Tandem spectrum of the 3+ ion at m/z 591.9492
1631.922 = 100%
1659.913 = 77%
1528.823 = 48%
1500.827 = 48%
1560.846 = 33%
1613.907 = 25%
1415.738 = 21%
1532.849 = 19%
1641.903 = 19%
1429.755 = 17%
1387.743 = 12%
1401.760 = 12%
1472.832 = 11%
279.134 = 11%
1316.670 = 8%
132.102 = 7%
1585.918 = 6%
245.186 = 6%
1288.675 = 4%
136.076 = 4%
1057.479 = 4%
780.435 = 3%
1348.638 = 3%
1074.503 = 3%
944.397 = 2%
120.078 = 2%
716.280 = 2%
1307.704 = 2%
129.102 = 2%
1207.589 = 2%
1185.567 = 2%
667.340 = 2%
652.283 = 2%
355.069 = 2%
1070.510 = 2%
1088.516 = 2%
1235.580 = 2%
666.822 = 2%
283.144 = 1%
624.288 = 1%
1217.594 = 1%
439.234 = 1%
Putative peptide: YPHNGM[Oxidation]IDLKYFPY
Match confidence: high
Precursor mass error: +1.4 ppm; Species: Homo sapiens
Labelled peaks:
1631.922 = 100% unassigned
1659.913 = 77% unassigned
1528.823 = 48% unassigned
1500.827 = 48% unassigned
1560.846 = 33% unassigned
1613.907 = 25% unassigned
1415.738 = 21% unassigned
1532.849 = 19% unassigned
1641.903 = 19% unassigned
1429.755 = 17% unassigned
1387.743 = 12% unassigned
1401.760 = 12% unassigned
1472.832 = 11% unassigned
279.134 = 11% y2
1316.670 = 8% unassigned
132.102 = 7% unassigned
1585.918 = 6% unassigned
245.186 = 6% unassigned
1288.675 = 4% unassigned
136.076 = 4% Y immonium
1057.479 = 4% b9
780.435 = 3% unassigned
1348.638 = 3% b11
1074.503 = 3% unassigned
944.397 = 2% b8
120.078 = 2% F immonium
716.280 = 2% b6
1307.704 = 2% unassigned
129.102 = 2% unassigned
1207.589 = 2% unassigned
1185.567 = 2% b10
667.340 = 2% unassigned
652.283 = 2% b6-CH4SO
355.069 = 2% unassigned
1070.510 = 2% unassigned
1088.516 = 2% unassigned
1235.580 = 2% unassigned
666.822 = 2% unassigned
283.144 = 1% unassigned
624.288 = 1% unassigned
1217.594 = 1% unassigned
439.234 = 1% unassigned

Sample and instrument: Material from Homo sapiens was analysed. Sample conditions: strain: C1R.B*07:02; material: B-lymphoblastoid cells; genotype: transfected with HLA-B*07:02; treatment: uninfected; extract: HLA class I peptides immunopurified with W6/32 antibody; fraction: pool 3. Sample preparation did not include digestion with a protease. Measurements were performed with Q Exactive as the instrument.